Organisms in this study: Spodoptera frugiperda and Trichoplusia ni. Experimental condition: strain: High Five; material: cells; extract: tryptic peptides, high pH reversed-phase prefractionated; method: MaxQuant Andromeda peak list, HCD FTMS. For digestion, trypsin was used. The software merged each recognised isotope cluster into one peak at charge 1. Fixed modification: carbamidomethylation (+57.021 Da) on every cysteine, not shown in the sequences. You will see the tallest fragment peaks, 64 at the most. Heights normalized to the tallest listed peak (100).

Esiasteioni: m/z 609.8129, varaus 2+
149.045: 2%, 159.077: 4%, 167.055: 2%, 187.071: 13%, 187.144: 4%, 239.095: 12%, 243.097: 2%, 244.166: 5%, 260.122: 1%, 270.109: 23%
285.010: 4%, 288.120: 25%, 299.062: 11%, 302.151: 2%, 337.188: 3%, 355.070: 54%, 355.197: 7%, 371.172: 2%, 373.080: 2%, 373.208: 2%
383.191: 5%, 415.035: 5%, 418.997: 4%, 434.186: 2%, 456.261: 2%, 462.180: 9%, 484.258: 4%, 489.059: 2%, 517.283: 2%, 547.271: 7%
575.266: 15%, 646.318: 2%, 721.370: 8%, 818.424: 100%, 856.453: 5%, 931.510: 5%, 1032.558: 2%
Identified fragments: y7 = 818.42, b3 = 288.12, b3-H2O = 270.11, int PGFCL = 575.27, b2 = 187.07, int PGFC = 462.18, y6 = 721.37, y2 = 244.17, y8 = 931.51, b4-H2O = 383.19, a2 = 159.08, y9 = 1032.56, int PGF = 302.15, y4 = 517.28, a3 = 260.12
Proposed peptide: GETLPGFCLPK - very strong, 99%
Chemical formula: C55H87N13O16S
Calculated monoisotopic mass: 1217.6114 Da
Error: -0.2 ppm
Bonds covered: 6 of 10
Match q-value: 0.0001
Source protein: EIF-2-alpha kinase activator GCN1 (LOC113504678, A0A7E5WRW0)
Species: Trichoplusia ni
Residues the ladder does not order: G1-E2, G6-F7, C8-L9, P10-K11